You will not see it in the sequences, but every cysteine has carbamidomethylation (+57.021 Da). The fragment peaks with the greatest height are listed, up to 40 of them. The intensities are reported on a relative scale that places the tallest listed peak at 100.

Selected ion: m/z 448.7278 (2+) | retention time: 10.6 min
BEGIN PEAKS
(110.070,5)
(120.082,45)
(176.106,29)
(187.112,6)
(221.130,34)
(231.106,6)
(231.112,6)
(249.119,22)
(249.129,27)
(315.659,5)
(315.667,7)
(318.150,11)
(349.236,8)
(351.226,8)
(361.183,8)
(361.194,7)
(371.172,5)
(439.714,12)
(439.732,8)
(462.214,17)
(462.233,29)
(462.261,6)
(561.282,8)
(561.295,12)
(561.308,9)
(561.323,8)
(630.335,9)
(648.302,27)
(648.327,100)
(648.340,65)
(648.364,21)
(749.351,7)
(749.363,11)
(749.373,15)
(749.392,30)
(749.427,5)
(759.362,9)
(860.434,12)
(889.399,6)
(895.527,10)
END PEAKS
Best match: FTSVTGER (almost certain)
Mods: none
Bonds covered: 5 of 7
Measured neutral mass: 895.441 Da
Order not shown by the fragments: G6-R8
Fragment annotation: F immonium 120.082, a2 221.130, b2-H2O 231.112, b2 249.119, y6-H2O++ 315.667, b3-H2O 318.150, y3 361.183, prec-H2O++ 439.714, y4 462.233, y5 561.295, y6 648.327, y7 749.373

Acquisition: Taxon: Streptomyces globisporus. Streptomyces isolates from the rhizosphere of wild medicinal plants are screened for novel bioactive compounds, with shotgun proteomics used to support discovery and characterization. Isolates were grown in ISP-4 broth for three days and their intracellular proteins were profiled. The protein sample was treated with trypsin for digestion. The experiment used TripleTOF 5600 as its mass spectrometer.